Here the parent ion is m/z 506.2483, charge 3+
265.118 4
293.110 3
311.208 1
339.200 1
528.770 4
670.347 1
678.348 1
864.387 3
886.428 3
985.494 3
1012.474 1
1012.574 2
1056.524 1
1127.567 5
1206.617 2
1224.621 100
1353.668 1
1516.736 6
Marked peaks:
670.35 y(5)
886.43 y(7) +SE
985.49 y(8) +V
1056.52 y(9) +A
528.77 y(9)²⁺
1127.57 y(10) +A
1224.62 y(11) +P
1353.67 y(12) +E
293.11 b(2) +YE
1206.62 y(11)-H2O
265.12 a(2)
339.20 internal PAAV
Call: YEPAAVSEHGDK(hib)K (confidence 0.85)
Modified residues: hydroxyisobutyrylation on K12
Precursor error: +1.7 ppm
Matched intensity: 91%
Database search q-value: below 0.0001
Protein match: Sodium/potassium-transporting ATPase subunit alpha-1 (Atp1a1, Q8VDN2)
Protein positions: 10-22
Taxon: Mus musculus

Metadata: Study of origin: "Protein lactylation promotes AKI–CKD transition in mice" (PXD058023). The sample analysed here came from Mus musculus. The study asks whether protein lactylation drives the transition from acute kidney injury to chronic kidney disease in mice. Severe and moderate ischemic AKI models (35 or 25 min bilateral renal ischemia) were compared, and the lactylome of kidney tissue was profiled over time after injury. Sample conditions: material: kidney. Proteins were digested with trypsin. Spectra were acquired on timsTOF Pro. Fragment peaks have been charge-reduced to 1+ wherever their charge could be determined.